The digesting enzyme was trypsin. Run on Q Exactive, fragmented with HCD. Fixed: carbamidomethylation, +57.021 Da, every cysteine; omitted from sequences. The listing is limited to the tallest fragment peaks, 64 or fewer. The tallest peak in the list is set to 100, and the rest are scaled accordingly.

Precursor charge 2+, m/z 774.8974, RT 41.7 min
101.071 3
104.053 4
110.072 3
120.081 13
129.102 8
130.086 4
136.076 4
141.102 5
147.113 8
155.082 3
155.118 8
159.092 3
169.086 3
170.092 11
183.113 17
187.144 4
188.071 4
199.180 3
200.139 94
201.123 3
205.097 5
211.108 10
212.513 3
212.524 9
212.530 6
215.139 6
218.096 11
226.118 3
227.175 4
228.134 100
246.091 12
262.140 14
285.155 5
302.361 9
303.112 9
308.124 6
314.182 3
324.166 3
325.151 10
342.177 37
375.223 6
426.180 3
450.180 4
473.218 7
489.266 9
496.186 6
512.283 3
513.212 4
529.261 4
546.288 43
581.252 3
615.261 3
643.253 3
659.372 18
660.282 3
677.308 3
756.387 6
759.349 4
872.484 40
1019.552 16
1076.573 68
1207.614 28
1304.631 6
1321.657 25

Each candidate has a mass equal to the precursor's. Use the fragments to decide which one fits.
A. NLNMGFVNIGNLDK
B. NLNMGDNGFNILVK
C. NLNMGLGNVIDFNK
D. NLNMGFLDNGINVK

A, that is, NLNMGFVNIGNLDK.

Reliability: 99%
Peaks accounted for:
* 104.053 = Imm-M
* 120.081 = Imm-F
* 129.102 = y(1)-H2O
* 130.086 = y(1)-NH3
* 147.113 = y(1)
* 200.139 = a(2)
* 205.097 = int(GF)
* 211.108 = b(2)-NH3
* 218.096 = int(NM-CO)
* 228.134 = b(2)
* 246.091 = int(NM)
* 262.140 = y(2)
* 285.155 = int(NIG)
* 303.112 = int(NMG)
* 314.182 = a(3)
* 324.166 = b(3)-H2O
* 325.151 = b(3)-NH3
* 342.177 = b(3)
* 375.223 = y(3)
* 450.180 = int(NMGF)
* 473.218 = b(4)
* 489.266 = y(4)
* 513.212 = b(5)-NH3
* 529.261 = y(5)-NH3
* 546.288 = y(5)
* 659.372 = y(6)
* 660.282 = b(6)-NH3
* 677.308 = b(6)
* 756.387 = y(7)-NH3
* 759.349 = b(7)-NH3
* 872.484 = y(8)
* 1019.552 = y(9)
* 1076.573 = y(10)
* 1207.614 = y(11)
* 1304.631 = y(12)-NH3
* 1321.657 = y(12)